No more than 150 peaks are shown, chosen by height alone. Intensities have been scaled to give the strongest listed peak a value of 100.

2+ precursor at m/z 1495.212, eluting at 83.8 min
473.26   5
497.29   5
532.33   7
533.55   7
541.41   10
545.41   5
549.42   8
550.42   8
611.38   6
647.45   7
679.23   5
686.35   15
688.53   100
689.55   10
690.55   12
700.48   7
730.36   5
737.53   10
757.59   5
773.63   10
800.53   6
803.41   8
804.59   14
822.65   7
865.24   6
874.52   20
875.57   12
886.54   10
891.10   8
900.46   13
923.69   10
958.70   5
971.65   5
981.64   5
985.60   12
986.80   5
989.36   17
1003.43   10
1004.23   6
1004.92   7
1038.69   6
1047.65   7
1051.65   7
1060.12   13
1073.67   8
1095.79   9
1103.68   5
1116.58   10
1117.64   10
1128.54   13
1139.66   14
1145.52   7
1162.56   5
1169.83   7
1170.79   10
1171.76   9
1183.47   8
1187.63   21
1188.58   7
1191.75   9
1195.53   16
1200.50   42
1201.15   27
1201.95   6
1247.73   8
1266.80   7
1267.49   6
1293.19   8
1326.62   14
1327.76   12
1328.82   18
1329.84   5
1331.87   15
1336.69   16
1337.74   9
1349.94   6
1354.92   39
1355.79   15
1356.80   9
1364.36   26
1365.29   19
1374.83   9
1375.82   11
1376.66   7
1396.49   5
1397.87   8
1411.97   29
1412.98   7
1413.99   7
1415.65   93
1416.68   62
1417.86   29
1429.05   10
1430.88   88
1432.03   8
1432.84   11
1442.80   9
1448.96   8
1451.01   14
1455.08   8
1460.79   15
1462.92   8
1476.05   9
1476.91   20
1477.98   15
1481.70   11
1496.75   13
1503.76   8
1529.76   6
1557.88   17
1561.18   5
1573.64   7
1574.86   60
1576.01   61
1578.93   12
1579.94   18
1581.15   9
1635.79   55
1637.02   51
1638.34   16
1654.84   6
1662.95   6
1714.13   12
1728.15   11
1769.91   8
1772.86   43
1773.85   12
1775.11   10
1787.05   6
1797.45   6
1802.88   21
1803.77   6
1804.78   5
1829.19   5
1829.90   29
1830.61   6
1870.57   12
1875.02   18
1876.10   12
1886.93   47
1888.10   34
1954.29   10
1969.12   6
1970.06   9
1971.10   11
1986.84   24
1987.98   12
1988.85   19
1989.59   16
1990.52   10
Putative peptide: VYAAGQPIAMTGGHGYPMAIEADGVDEIR, 0.99
Modifications: none | Formula: C130H201N35O42S2 | Calculated monoisotopic mass: 2988.4110 Da | Explained intensity: 42% | Bonds covered: 19 of 28 | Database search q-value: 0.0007 | From protein: Imidazolonepropionase-like amidohydrolase (HNR31_002376, A0A7W0BYD6) | Stretches of unproven order: V1-Y2, G5-I8, P17-M18, G24-V25, D26-R29
Annotated peaks:
532.33	y4+
688.53	y6+
803.41	y7+
874.52	y8+
1003.43	y9+
1116.58	y10+
1187.63	y11+
1415.65	y13+
1578.93	y14+
1635.79	y15+
1772.86	y16+
1829.90	y17+
1886.93	y18+
1987.98	y19+
1060.12	y20++
1095.79	y21++
1293.19	y25++
1328.82	y26++
1364.36	y27++
800.53	b8+
1103.68	b11+
1574.86	b16+
1802.88	b18+
1336.69	b14-H2O+
1654.84	b17-NH3+
1969.12	b20-H2O+
1200.50	y23++ or b13-NH3+
1970.06	b20-NH3+ or y19-H2O+
689.55	y6+ M+1
875.57	y8+ M+1
1004.23	y9+ M+1
1188.58	y11+ M+1
1337.74	b14-H2O+ M+1
1416.68	y13+ M+1
1576.01	b16+ M+1
1773.85	y16+ M+1
1803.77	b18+ M+1
1888.10	y18+ M+1

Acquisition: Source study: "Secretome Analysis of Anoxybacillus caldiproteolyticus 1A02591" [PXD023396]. Source species: Thermaerobacillus caldiproteolyticus. Sample details: strain: 1A02591; material: culture supernatant (secretome); medium: casein medium (0.3% casein, 0.2% yeast extract, artificial seawater, pH 7.5); time: 12 h growth at 55°C; extract: TCA/acetone precipitated proteins, trypsin digest; genome: JAEILW000000000. The protein sample was treated with trypsin for digestion. Instrument = LTQ Orbitrap Elite; fragmentation = CID. The fragment scans are low resolution (about ±0.5 m/z).